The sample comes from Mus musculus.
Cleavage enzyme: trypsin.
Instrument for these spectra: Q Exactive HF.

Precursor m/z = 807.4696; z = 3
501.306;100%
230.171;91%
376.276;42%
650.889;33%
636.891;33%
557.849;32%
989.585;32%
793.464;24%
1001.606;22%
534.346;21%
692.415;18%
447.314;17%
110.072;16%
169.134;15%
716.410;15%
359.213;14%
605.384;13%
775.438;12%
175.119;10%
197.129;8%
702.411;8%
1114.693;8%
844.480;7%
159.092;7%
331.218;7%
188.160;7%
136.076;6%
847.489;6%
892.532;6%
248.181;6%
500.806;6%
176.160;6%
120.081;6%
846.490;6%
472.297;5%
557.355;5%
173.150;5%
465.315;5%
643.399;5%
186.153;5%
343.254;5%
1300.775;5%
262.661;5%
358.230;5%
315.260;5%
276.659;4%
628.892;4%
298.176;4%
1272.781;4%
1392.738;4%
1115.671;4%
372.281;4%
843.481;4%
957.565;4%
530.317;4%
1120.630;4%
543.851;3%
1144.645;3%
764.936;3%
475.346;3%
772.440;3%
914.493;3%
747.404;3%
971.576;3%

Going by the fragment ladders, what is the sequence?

The precursor's neutral mass is 2419.387 Da, given m/z 807.4696 and charge 3+.

y series (read from the C-terminus; start 19.018, water plus a proton):
y1 376.276: +357.258 = K(+229.16)
y2 447.314: +71.038 = A
y3 534.346: +87.032 = S
y4 605.384: +71.038 = A
y5 692.415: +87.031 = S
y6 793.464: +101.049 = T
y7 892.532: +99.068 = V
y8 989.585: +97.053 = P
y9 1120.630: +131.045 = M
Delta mass, final y ion to intact peptide (MH+): 1299.76 = residues not identified by this step

From a start of one proton (1.007), the b ions read from the N-terminal end:
b1 359.213: +358.206 = E with the terminal +229.16
b2 472.297: +113.084 = L/I
b ion 1001.606: +529.309 = residues not identified by this step
b ion 1114.693: +113.087 = L/I
b ion 1300.775: +186.082 = W

These steps get as far as [TMT6plex]-EL[529.309 Da]LWMPVTSASAK[TMT6plex], leaving the gaps open. Each L may be isoleucine.

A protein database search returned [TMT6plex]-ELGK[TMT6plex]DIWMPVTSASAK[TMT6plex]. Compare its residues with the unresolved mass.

- GK[TMT6plex]D: calculated 529.306, observed 529.309
The whole peptide comes to 2419.375 Da, against 2419.387 measured.

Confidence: 0.99
Peak annotations:
376.276: y1
447.314: y2
534.346: y3
605.384: y4
692.415: y5
793.464: y6
892.532: y7
989.585: y8
1120.630: y9
359.213: b1
472.297: b2
1001.606: b5
501.306: b5²⁺
1114.693: b6
557.849: b6²⁺
1300.775: b7
650.889: b7²⁺
716.410: b8²⁺
764.936: b9²⁺
971.576: y8-H2O
331.218: a1
1272.781: a7
169.134: internal PV-CO
197.129: internal PV
298.176: internal PVT
530.317: internal GK[TMT6plex]D
643.399: internal LGK[TMT6plex]D
159.092: imm(W)
230.171: intact tag